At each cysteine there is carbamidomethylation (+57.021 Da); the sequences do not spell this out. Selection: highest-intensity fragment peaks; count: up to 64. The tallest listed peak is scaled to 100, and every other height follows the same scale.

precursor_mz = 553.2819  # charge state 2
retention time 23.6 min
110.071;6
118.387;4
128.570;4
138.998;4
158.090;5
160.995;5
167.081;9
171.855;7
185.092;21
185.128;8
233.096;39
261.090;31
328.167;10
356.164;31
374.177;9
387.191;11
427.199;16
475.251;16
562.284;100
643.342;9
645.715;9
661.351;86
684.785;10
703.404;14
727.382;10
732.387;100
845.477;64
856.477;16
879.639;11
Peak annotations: 475.251 y4; 562.284 y5 +S; 661.351 y6 +V; 732.387 y7 +A; 845.477 y8 +L; 261.090 b2 +EM; 374.177 b3 +L; 387.191 y3-NH3; 643.342 y6-H2O; 356.164 b3-H2O; 427.199 b4-H2O; 233.096 a2; 185.128 internal LA
Possible sequences:
#1 EMLAVSAQEK - 99%
Elemental formula: C46H80N12O17S | Matched intensity: 78% | Backbone bonds with an ion: 5 of 9 | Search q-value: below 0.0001 | Source protein: Probable manganese-dependent inorganic pyrophosphatase (ppaC, P65752) | Location: 237-246 | Protein's organism: Staphylococcus aureus | Order not shown by the fragments: E1-M2, A7-K10

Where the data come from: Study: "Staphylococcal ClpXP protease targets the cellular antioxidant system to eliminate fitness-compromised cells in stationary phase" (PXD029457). In terms of species, the sample is from Staphylococcus aureus. The digestion used trypsin. Instrument of acquisition: Orbitrap Fusion Lumos.